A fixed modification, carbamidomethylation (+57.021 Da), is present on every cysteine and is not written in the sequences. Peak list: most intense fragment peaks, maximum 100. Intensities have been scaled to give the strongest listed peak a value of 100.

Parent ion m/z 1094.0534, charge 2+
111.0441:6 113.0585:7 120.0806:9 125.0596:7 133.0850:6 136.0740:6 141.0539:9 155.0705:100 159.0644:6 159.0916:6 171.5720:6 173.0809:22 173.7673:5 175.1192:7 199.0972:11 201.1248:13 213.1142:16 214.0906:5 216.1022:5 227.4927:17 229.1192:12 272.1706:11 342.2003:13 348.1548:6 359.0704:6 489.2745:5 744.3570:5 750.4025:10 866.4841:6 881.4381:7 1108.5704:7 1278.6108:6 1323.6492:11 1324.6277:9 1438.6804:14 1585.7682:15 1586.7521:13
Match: DILFLFDGSANLMGQFTAAR
P(correct): 99%
Mods: none
Monoisotopic mass: 2186.0830 Da
Matched intensity: 29%
Bond coverage: 10 of 19
Source protein: Collagen alpha-3(VI) chain (COL6A3, E1BB91)
Location: 836-855
Species: Bos taurus
Neutral mass: 2186.092 Da
Residues the ladder does not order: D1-I2, G8-A10, N11-L12, G14-A19
Annotation: y15 (1585.7682), y14 (1438.6804), a2 (201.1248), b3 (342.2003), b2 (229.1192), y13 (1323.6492), y7 (750.4025), immonium F (120.0806), y1 (175.1192), y8 (881.4381), y10 (1108.5704), b4 (489.2745)

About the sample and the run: Organism of origin: Bos taurus. Conditions of this sample: strain: Holstein; material: rumen epithelium. For digestion, trypsin was used. The spectra come from Q Exactive HF, and fragmentation was by HCD.